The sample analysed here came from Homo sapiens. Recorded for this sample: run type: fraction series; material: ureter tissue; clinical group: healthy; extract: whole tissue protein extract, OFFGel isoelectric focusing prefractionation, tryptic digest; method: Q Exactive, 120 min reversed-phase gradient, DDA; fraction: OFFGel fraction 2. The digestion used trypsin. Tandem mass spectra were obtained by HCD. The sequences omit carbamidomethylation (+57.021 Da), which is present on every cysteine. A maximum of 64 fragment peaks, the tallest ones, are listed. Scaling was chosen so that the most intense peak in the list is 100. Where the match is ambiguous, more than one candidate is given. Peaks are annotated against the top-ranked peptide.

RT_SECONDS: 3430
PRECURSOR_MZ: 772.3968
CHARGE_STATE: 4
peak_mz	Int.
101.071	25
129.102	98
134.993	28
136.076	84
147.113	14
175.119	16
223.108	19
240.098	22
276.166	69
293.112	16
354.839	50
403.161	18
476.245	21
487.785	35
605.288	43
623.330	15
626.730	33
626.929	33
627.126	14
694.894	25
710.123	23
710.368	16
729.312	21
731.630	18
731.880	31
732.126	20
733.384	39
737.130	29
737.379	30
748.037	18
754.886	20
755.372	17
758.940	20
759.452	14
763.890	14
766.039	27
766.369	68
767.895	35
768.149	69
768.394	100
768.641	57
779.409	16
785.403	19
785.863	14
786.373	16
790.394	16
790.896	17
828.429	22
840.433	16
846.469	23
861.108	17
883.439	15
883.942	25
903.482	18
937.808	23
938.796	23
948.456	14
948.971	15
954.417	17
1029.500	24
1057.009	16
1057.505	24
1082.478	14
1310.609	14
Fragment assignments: 175.119 is y1 | 276.166 is y2 | 476.245 is y4 | 605.288 is y5 | 733.384 is y6 | 846.469 is y7 | 487.785 is y8++ | 694.894 is y12++ | 758.940 is y13++ | 903.482 is y22+++ | 731.630 is y24++++ | 729.312 is b11++ | 785.863 is b12++ | 1057.009 is b17++ | 785.403 is b19+++ | 937.808 is b23+++ | 223.108 is a2 | 767.895 is prec-H2O++++ | 101.071 is Q immonium | 136.076 is Y immonium | 731.880 is y24++++ isotope | 732.126 is y24++++ 2nd isotope | 768.149 is prec-H2O++++ isotope | 768.394 is prec-H2O++++ 2nd isotope | 768.641 is prec-H2O++++ 3rd isotope | 1057.505 is b17++ isotope
Top candidate: YSQKEDRYEEEIKVLSDKLKEAETR - secure, 99%
Molecular formula: C133H216N36O48
Calculated mass: 3085.5568 Da
Precursor error: +0.4 ppm
Cleavages seen: 12 of 24
From protein: Tropomyosin alpha-1 chain (TPM1, P09493)
Residues: 214-238
Taxon: Homo sapiens
Measured neutral mass: 3085.558 Da
Order taken from the database: S2-Q3, K4-E11, V14-D17, A22-E23